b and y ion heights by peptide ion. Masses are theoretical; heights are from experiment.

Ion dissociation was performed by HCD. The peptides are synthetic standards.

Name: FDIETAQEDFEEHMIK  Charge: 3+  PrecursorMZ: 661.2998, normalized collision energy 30
[263.103, 100] = b2+
[1048.477, 54] = y8+
[803.856, 50] = y13++
[147.113, 49] = y1+
[1177.519, 49] = y9+
[739.335, 48] = y12++
[933.450, 40] = y7+
[860.398, 40] = y14++
[688.811, 38] = y11++
[786.381, 34] = y6+
[1376.615, 28] = y11+
[260.197, 24] = y2+
[1305.578, 23] = y10+
[653.293, 23] = y10++
[376.187, 22] = b3+
[528.296, 22] = y4+
[657.339, 13] = y5+
[391.237, 11] = y3+

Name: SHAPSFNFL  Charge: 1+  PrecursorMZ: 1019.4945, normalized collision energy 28
[724.366, 100] = y6+
[795.404, 47] = y7+
[296.135, 33] = b3+
[888.400, 23] = b8+
[741.331, 19] = b7+
[627.289, 14] = b6+
[225.098, 14] = b2+
[480.220, 6] = b5+
[932.462, 4] = y8+
[540.282, 4] = y4+
[279.170, 3] = y2+
[393.213, 2] = y3+

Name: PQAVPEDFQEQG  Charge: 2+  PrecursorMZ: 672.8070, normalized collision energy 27
[396.224, 100] = b4+
[297.156, 47] = b3+
[949.390, 46] = y8+
[737.346, 23] = b7+
[204.098, 18] = y2+
[1012.473, 17] = b9+
[1141.516, 15] = b10+
[226.119, 14] = b2+
[884.415, 13] = b8+
[622.320, 8] = b6+
[461.199, 7] = y4+
[333.140, 7] = y3+
[608.267, 2] = y5+
[723.294, 2] = y6+